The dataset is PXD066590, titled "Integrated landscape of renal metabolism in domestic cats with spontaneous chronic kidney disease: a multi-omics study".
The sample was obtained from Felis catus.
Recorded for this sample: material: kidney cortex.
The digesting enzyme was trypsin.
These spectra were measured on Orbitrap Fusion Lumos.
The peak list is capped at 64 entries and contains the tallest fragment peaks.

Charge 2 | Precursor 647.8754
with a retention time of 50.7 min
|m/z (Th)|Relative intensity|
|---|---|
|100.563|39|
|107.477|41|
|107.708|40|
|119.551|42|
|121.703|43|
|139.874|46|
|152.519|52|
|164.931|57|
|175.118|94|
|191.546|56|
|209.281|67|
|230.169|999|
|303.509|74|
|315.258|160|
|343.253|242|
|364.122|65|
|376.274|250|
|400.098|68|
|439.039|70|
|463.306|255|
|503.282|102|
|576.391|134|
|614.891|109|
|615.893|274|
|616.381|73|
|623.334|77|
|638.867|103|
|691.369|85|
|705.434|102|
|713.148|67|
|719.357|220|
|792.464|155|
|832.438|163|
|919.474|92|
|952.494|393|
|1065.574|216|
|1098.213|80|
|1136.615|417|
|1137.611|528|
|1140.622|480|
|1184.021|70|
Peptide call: [+229.1629]-LC[+57.0215]SEISK[+229.1629]
Confidence: 99%
Molecular formula: C50[13C]8H101N11[15N]2O17S
Monoisotopic mass: 1293.7368 Da
Mass error: -0.4 ppm
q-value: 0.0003
Source protein: Aminoglycoside phosphotransferase domain-containing protein (ACAD10, A0ABI8ACX2)
Residues: 108-114
Taxon: Felis catus
Neutral mass: 1293.736 Da
Ion assignments:
y1 376.27
y2 463.31
y3 576.39
y4 705.43
y5 792.46
y6 952.49
b1 343.25
b2 503.28
b4 719.36
b5 832.44
b6 919.47
a1 315.26
precursor-H2O++ 638.87
tag ion 230.17